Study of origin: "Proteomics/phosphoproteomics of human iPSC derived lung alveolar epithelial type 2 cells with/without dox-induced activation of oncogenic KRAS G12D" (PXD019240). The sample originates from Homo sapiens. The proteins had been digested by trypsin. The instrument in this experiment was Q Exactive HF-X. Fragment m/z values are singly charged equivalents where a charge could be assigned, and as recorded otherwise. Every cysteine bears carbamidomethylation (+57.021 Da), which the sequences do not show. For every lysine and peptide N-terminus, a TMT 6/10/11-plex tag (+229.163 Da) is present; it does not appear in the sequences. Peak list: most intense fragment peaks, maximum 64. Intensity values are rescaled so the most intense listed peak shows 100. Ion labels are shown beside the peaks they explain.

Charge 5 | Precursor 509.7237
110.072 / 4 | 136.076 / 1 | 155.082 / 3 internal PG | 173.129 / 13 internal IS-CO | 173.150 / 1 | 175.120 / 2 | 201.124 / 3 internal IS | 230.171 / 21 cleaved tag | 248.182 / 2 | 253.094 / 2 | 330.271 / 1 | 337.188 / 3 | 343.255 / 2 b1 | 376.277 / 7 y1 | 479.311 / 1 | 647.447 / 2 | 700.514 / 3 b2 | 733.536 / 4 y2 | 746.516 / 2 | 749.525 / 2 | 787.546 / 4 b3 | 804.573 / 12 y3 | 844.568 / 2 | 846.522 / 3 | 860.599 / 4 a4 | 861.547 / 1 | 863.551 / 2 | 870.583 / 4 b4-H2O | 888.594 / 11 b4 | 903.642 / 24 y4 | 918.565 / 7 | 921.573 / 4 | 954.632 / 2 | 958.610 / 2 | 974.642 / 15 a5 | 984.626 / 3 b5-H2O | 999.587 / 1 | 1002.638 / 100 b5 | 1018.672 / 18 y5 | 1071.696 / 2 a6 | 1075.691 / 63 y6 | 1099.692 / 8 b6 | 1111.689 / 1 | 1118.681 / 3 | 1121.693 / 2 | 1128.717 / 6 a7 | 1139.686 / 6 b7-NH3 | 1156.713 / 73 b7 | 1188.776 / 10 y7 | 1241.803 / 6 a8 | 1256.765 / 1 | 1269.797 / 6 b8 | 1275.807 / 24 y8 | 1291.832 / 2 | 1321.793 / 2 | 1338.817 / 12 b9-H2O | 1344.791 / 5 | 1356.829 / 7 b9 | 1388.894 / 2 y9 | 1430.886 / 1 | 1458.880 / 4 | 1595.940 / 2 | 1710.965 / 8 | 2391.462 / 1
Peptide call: IKSTNPGISIGDVAKK
Conf.: almost certain
Modifications: only the fixed ones
Theoretical neutral mass: 2543.5822 Da
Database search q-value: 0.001
Organism: Homo sapiens
Neutral mass: 2543.582 Da
Order taken from the database: none